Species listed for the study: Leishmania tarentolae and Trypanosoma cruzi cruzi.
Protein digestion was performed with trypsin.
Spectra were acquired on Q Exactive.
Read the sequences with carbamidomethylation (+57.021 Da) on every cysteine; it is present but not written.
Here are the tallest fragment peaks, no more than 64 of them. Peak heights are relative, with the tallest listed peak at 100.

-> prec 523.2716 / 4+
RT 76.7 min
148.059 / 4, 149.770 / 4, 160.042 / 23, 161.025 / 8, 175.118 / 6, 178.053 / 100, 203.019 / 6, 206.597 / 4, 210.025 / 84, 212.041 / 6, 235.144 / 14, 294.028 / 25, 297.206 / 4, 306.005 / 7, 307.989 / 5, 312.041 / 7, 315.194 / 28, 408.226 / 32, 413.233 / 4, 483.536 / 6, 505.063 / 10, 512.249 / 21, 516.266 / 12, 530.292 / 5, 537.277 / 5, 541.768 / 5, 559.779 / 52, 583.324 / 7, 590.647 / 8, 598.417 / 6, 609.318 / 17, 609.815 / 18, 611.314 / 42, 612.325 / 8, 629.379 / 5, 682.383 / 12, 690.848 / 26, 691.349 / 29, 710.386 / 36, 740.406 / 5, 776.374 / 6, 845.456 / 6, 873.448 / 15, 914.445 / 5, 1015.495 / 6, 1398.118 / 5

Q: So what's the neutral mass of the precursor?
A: In daltons, 2089.057, from (m/z − 1.00728) × 4.

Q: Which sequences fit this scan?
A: RPEEVVYVSTDADQGLRR
Probability: 99%

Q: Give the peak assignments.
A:
559.779,y10++
611.314,b5
710.386,b6
408.226,y7++
691.349,y12++ isotope
315.194,y5++
690.848,y12++
512.249,b4
609.815,y11++ isotope
609.318,y11++
873.448,b7
516.266,y9++
583.324,a5
175.118,y1
845.456,a7
629.379,y5

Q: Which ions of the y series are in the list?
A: y1, y5, y7, y9, y10, y11 and y12.

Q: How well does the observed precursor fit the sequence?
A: The theoretical value, m/z 523.2711, yields a relative error of +1.0 ppm.

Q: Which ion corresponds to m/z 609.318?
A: You are looking at y11++ at m/z 609.318, which corresponds to the last 11 residues (VSTDADQGLRR), charge 2+.